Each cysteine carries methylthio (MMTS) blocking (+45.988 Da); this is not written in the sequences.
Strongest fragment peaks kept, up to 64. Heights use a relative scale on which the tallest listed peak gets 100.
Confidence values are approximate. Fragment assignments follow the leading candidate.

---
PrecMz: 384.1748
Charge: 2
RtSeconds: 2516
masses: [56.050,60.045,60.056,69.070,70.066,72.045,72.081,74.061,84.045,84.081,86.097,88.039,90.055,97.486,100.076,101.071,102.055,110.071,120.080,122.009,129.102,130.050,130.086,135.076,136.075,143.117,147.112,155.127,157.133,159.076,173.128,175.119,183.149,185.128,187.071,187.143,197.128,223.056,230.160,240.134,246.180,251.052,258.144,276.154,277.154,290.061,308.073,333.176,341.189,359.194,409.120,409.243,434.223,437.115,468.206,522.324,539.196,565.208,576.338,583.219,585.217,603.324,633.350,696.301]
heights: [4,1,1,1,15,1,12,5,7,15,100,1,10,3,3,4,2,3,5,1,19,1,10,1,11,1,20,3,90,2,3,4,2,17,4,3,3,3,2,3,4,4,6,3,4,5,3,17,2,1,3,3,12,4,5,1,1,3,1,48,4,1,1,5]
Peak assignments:
147.112: y1 +K
276.154: y2 +E
333.176: y3 +G
434.223: y4 +T
583.219: y5 +C
696.301: y6 +L
185.128: b2 +AL
129.102: y1-H2O
130.086: y1-NH3
258.144: y2-H2O
565.208: y5-H2O
157.133: a2
159.076: int(TG)
187.071: int(GE)
223.056: int(CT-CO)
251.052: int(CT)
290.061: int(CTG-H2O)
308.073: int(CTG)
437.115: int(CTGE)
74.061: imm(T)
84.045: imm(E-H2O)
84.081: imm(K-NH3)
86.097: imm(L/I)
102.055: imm(E)
Leading candidate: ALCTGEK (confidence 99%)
Elemental formula: C30H54N8O11S2 | Calculated monoisotopic mass: 766.3353 Da | Share of listed intensity explained: 75% | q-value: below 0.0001 | Observed mass: 766.335 Da | Residues whose order the peaks leave open: none

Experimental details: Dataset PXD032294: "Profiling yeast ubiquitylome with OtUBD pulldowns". The sample is from Saccharomyces cerevisiae. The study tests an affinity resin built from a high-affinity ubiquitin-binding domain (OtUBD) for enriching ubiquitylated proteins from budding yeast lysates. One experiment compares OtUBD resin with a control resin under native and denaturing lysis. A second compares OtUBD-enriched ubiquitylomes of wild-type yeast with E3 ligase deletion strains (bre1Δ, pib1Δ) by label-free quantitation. Sample details: material: whole cell lysate, affinity pulldown eluate; medium: YPD; time: mid-exponential phase. Protein cleavage by trypsin. Instrument: Q Exactive.